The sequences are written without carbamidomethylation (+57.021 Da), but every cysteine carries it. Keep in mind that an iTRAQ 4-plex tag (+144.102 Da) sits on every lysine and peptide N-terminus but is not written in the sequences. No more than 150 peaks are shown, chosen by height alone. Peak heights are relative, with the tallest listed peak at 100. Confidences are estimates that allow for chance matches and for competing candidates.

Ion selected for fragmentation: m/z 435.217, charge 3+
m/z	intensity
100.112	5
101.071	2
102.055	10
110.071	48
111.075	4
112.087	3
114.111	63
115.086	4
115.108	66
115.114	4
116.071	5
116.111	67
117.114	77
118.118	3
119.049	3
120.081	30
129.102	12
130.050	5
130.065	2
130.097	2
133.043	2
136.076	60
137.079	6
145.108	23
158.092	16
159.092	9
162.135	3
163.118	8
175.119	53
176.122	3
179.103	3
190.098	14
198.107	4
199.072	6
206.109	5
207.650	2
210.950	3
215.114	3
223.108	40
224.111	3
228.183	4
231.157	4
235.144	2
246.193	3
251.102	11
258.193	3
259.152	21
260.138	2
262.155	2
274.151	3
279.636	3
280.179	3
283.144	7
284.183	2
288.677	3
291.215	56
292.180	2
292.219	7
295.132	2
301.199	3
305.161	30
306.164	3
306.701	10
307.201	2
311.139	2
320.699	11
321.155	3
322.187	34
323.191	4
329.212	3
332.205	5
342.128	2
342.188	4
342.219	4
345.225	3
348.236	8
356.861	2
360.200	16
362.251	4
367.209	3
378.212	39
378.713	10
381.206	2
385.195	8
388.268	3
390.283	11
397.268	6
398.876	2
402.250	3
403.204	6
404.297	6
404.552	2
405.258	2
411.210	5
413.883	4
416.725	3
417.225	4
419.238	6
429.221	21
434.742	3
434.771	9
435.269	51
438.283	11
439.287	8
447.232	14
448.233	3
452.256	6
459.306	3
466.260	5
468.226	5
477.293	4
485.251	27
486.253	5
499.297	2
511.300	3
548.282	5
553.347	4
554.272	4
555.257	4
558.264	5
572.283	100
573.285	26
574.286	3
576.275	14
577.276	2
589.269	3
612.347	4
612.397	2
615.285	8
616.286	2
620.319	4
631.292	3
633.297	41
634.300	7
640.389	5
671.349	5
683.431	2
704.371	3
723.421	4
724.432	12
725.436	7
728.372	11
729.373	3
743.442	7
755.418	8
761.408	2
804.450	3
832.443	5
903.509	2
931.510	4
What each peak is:
y1: 175.119
y2: 322.187
y3: 485.251
y4: 572.283
y5: 671.349
y6: 728.372
b1: 259.152
b2: 360.200
b3: 447.232
b4: 576.275
b5: 633.297
y1-NH3: 158.092
y2-NH3: 305.161
y3-NH3: 468.226
y4-H2O: 554.272
y4-NH3: 555.257
b2-H2O: 342.188
b4-H2O: 558.264
b5-H2O: 615.285
a1: 231.157
a2: 332.205
a3: 419.238
a4: 548.282
SY-CO internal: 223.108
SY internal: 251.102
YF-CO internal: 283.144
YF internal: 311.139
E immonium: 102.055
R-NH3 immonium: 112.087
F immonium: 120.081
Y immonium: 136.076
cleaved tag: 145.108
reporter ion: 114.111
reporter ion: 115.108
reporter ion: 115.114
reporter ion: 116.111
reporter ion: 117.114
reporter ion isotope: 118.118
Y immonium isotope: 137.079
y1 isotope: 176.122
SY-CO internal isotope: 224.111
y2-NH3 isotope: 306.164
y2 isotope: 323.191
b3 isotope: 448.233
y3 isotope: 486.253
y4 isotope: 573.285
y4 2nd isotope: 574.286
b4 isotope: 577.276
b5-H2O isotope: 616.286
b5 isotope: 634.300
y6 isotope: 729.373
Interpretation: NTSEGVSYFR
ID confidence: very high
Formula: C54[13C]3H86N15[15N]O19 | Intensity explained: 60% | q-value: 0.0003 | Protein: Tektin-3 (Tekt3, Q6X6Z7) | Protein positions: 276-285 | Neutral mass: 1302.629 Da

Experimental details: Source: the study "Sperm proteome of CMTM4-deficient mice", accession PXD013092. The sample analysed here came from Mus musculus. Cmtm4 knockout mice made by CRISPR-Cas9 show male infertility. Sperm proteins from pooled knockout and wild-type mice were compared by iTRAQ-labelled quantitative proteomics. Conditions of this sample: material: sperm; itraq mix: Cmtm4 knockout and wild type. Protease used: trypsin. Measured on Q Exactive.